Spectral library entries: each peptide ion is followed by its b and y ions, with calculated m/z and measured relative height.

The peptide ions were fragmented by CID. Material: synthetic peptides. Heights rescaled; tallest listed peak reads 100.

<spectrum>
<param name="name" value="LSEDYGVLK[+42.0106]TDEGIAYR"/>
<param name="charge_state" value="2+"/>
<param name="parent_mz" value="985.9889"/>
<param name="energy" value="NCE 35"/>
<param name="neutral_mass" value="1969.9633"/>
<Mz>338.182 409.219 445.193 462.725 522.303 524.271 579.325 604.320 608.256 632.309 653.854 665.278 682.364 708.367 725.341 764.346 781.883 821.410 823.394 877.430 885.931 898.933 924.442 929.447 1047.536 1094.548 1148.583 1207.632 1263.610 1306.700 1363.722 1392.653 1449.674 1526.785 1562.758 1633.796 1641.812 1796.859</Mz>
<height>7 24 3 1 5 1 17 2 7 1 6 4 1 21 2 36 6 4 34 23 4 2 88 4 33 74 9 100 13 13 41 9 3 10 23 12 2 6</height>
<ion>"y2" "y3" "b4" "y8(2+)" "y4" "b9(2+)" "y5" "y10(2+)" "b5" "b11(2+)" "y11(2+)" "b6" "y12(2+)" "y6" "b13(2+)" "b7" "b14(2+)" "y14(2+)" "y7" "b8" "y15(2+)" "b16(2+)" "y8" "y16(2+)" "b9" "y9" "b10" "y10" "b11" "y11" "y12" "b12" "b13" "y13" "b14" "b15" "y14" "b16"</ion>
</spectrum>

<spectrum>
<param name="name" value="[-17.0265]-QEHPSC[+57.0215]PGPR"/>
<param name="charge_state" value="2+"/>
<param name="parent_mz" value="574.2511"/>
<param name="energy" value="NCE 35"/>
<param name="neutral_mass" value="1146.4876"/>
<Mz>378.141 385.684 426.246 454.214 475.194 562.226 586.277 673.309 722.256 770.361 876.331</Mz>
<height>47 6 20 12 2 3 7 9 8 100 2</height>
<ion>"b3" "y7(2+)" "y4" "y8(2+)" "b4" "b5" "y5" "y6" "b6" "y7" "b8"</ion>
</spectrum>

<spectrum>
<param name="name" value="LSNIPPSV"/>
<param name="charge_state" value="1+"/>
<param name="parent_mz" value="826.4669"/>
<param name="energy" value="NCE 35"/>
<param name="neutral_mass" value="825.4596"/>
<Mz>302.171 399.224 428.250 512.308 525.303 709.388</Mz>
<height>5 100 2 3 5 12</height>
<ion>"y3" "y4" "b4" "y5" "b5" "b7"</ion>
</spectrum>

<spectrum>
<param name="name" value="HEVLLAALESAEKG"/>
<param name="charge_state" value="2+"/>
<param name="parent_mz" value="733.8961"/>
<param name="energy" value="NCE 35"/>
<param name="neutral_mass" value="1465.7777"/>
<Mz>267.109 333.177 366.177 367.190 367.713 404.214 424.255 438.227 479.261 488.777 491.246 494.769 532.293 551.311 567.811 592.345 600.845 620.289 632.333 663.382 665.367 696.380 804.410 847.504 875.447 976.546 988.531 1063.578 1101.615 1134.615 1200.683 1263.658 1329.726</Mz>
<height>28 6 17 4 2 7 5 4 25 7 29 2 5 6 7 45 5 35 10 55 10 57 49 33 60 35 55 16 61 11 100 39 23</height>
<ion>"b2" "y3" "b3" "y7(2+)" "b7(2+)" "y4" "b8(2+)" "y9(2+)" "b4" "b9(2+)" "y5" "y10(2+)" "b10(2+)" "y11(2+)" "b11(2+)" "b5" "y12(2+)" "y6" "b12(2+)" "b6" "y13(2+)" "b13(2+)" "y8" "b8" "y9" "b9" "y10" "b10" "y11" "b11" "y12" "b12" "y13"</ion>
</spectrum>

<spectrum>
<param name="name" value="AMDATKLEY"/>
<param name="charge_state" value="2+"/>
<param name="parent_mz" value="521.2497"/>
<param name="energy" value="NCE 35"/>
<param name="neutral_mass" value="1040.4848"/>
<Mz>182.081 203.085 276.655 311.124 318.112 389.149 424.208 430.713 485.731 490.197 552.303 618.292 653.350 724.388 731.376 839.415 860.418</Mz>
<height>29 22 1 6 17 11 4 14 9 10 14 5 28 20 23 100 74</height>
<ion>"y1" "b2" "y4(2+)" "y2" "b3" "b4" "y3" "b8(2+)" "y8(2+)" "b5" "y4" "b6" "y5" "y6" "b7" "y7" "b8"</ion>
</spectrum>

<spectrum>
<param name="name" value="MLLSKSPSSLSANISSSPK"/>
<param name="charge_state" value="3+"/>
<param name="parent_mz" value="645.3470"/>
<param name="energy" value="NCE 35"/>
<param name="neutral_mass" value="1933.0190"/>
<Mz>244.166 245.132 330.691 331.198 358.216 366.698 379.217 402.217 418.230 422.733 445.248 466.250 502.275 505.262 522.792 545.791 566.308 573.343 589.307 601.826 618.346 637.833 658.848 660.375 681.349 715.390 732.389 745.396 757.428 758.906 788.912 802.422 803.426 844.460 845.455 890.458 894.464 901.997 931.492 1003.542 1044.576</Mz>
<height>2 14 3 7 15 3 1 5 8 2 5 3 6 26 19 5 19 14 15 15 26 14 8 2 3 33 27 13 6 8 16 14 19 9 100 23 15 7 5 2 5</height>
<ion>"y2" "b2" "b6(2+)" "y3" "b3" "y7(2+)" "b7(2+)" "y8(2+)" "y4" "b8(2+)" "b4" "b9(2+)" "y10(2+)" "y5" "b10(2+)" "y11(2+)" "b11(2+)" "b5" "y12(2+)" "b12(2+)" "y6" "y13(2+)" "b13(2+)" "b6" "y14(2+)" "b14(2+)" "y7" "y15(2+)" "b7" "b15(2+)" "y16(2+)" "b16(2+)" "y8" "b8" "y17(2+)" "y9" "b18(2+)" "y18(2+)" "b9" "y10" "b10"</ion>
</spectrum>

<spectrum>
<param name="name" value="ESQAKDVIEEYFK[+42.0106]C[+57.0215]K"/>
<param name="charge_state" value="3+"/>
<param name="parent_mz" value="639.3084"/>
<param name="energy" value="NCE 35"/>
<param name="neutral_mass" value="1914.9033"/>
<Mz>307.143 312.662 345.140 379.688 394.194 436.230 458.715 477.249 500.751 523.237 544.273 565.272 579.779 624.317 646.804 659.299 686.826 720.338 750.874 758.368 786.392 787.381 805.391 850.422 871.452 885.406 893.938 916.423 1000.495 1045.466 1129.537 1158.550 1292.600 1439.669</Mz>
<height>20 7 1 2 21 8 8 47 15 20 2 27 8 100 3 2 2 15 4 9 11 54 12 8 23 22 2 31 6 22 12 2 2 2</height>
<ion>"y2" "y4(2+)" "b3" "b7(2+)" "y5(2+)" "b8(2+)" "y6(2+)" "y3" "b9(2+)" "y7(2+)" "b5" "b10(2+)" "y8(2+)" "y4" "b11(2+)" "b6" "y10(2+)" "b12(2+)" "y11(2+)" "b7" "y12(2+)" "y5" "b13(2+)" "y13(2+)" "b8" "b14(2+)" "y14(2+)" "y6" "b9" "y7" "b10" "y8" "b11" "b12"</ion>
</spectrum>

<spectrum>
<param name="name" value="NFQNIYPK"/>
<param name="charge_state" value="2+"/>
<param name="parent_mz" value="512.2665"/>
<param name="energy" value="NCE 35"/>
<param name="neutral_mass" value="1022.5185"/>
<Mz>244.166 262.119 381.711 390.177 407.229 455.245 504.220 520.313 617.304 634.356 762.414 780.367 877.420 909.483</Mz>
<height>42 30 3 12 64 28 24 3 48 31 100 36 5 2</height>
<ion>"y2" "b2" "y6(2+)" "b3" "y3" "y7(2+)" "b4" "y4" "b5" "y5" "y6" "b6" "b7" "y7"</ion>
</spectrum>

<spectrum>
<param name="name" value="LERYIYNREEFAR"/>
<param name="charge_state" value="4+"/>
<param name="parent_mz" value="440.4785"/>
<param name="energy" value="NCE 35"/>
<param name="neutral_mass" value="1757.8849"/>
<Mz>243.134 338.195 362.177 393.224 399.872 404.209 456.230 461.230 506.260 542.762 549.274 562.298 599.304 675.382 683.841</Mz>
<height>1 3 7 2 1 9 1 27 35 54 100 5 2 4 2</height>
<ion>"b2" "b5(2+)" "y8(3+)" "y3" "y9(3+)" "y6(2+)" "b10(3+)" "y7(2+)" "y11(3+)" "y8(2+)" "y12(3+)" "b4" "y9(2+)" "b5" "b10(2+)"</ion>
</spectrum>

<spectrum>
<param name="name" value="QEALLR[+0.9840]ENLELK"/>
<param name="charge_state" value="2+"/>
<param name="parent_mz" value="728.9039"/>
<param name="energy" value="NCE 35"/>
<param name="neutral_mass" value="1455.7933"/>
<Mz>258.108 260.197 329.146 373.208 389.239 442.230 451.751 502.324 508.293 534.788 555.314 564.835 599.309 600.353 616.366 712.399 745.409 841.441 902.494 955.484 1015.578 1068.568 1128.662 1197.611 1199.699 1310.695 1328.742</Mz>
<height>7 28 7 4 22 17 2 16 13 6 11 19 23 26 64 39 100 11 99 2 76 10 18 36 36 31 8</height>
<ion>"b2" "y2" "b3" "y6(2+)" "y3" "b4" "y7(2+)" "y4" "y8(2+)" "b9(2+)" "b5" "y9(2+)" "b10(2+)" "y10(2+)" "y5" "b6" "y6" "b7" "y7" "b8" "y8" "b9" "y9" "b10" "y10" "b11" "y11"</ion>
</spectrum>

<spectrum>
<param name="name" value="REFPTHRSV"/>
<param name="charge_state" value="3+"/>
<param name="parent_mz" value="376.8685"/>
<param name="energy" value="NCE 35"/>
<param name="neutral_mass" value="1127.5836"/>
<Mz>205.118 249.643 265.640 286.151 300.167 316.164 348.693 361.219 422.227 433.219 462.744 498.278 506.260 599.326 631.320 696.379</Mz>
<height>2 46 5 32 2 17 24 39 27 88 7 100 15 24 17 2</height>
<ion>"y2" "y4(2+)" "b4(2+)" "b2" "y5(2+)" "b5(2+)" "y6(2+)" "y3" "y7(2+)" "b3" "b7(2+)" "y4" "b8(2+)" "y5" "b5" "y6"</ion>
</spectrum>

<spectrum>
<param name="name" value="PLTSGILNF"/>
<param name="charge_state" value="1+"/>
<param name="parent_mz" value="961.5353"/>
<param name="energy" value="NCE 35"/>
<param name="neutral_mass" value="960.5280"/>
<Mz>312.192 393.213 399.224 456.245 506.297 563.319 569.329 650.351 682.413 751.398 796.456 864.483</Mz>
<height>9 5 7 17 3 6 85 14 83 43 100 4</height>
<ion>"b3" "y3" "b4" "b5" "y4" "y5" "b6" "y6" "b7" "y7" "b8" "y8"</ion>
</spectrum>

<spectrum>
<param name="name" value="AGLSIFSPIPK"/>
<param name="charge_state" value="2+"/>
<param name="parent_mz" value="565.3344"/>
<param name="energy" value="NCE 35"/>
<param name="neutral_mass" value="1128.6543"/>
<Mz>242.150 244.166 329.182 401.247 442.266 454.302 501.305 541.334 589.334 676.366 688.403 801.487 886.503 888.519 983.556</Mz>
<height>4 19 7 1 20 12 8 35 9 5 100 21 30 24 2</height>
<ion>"b3" "y2" "b4" "y7(2+)" "b5" "y4" "y9(2+)" "y5" "b6" "b7" "y6" "y7" "b9" "y8" "b10"</ion>
</spectrum>

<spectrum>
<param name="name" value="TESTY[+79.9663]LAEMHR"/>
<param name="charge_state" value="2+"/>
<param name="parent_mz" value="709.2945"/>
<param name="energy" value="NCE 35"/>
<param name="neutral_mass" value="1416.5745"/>
<Mz>231.098 312.178 318.130 322.153 419.177 443.218 500.210 550.733 572.261 594.249 622.239 643.298 658.771 662.207 756.382 775.291 846.328 975.371 999.412 1100.459 1106.411 1187.491 1243.470</Mz>
<height>3 10 3 1 2 23 4 11 35 100 10 35 5 10 26 5 5 11 16 9 2 17 10</height>
<ion>"b2" "y2" "b3" "y5(2+)" "b4" "y3" "y7(2+)" "y8(2+)" "y4" "y9(2+)" "b10(2+)" "y5" "y10(2+)" "b5" "y6" "b6" "b7" "b8" "y7" "y8" "b9" "y9" "b10"</ion>
</spectrum>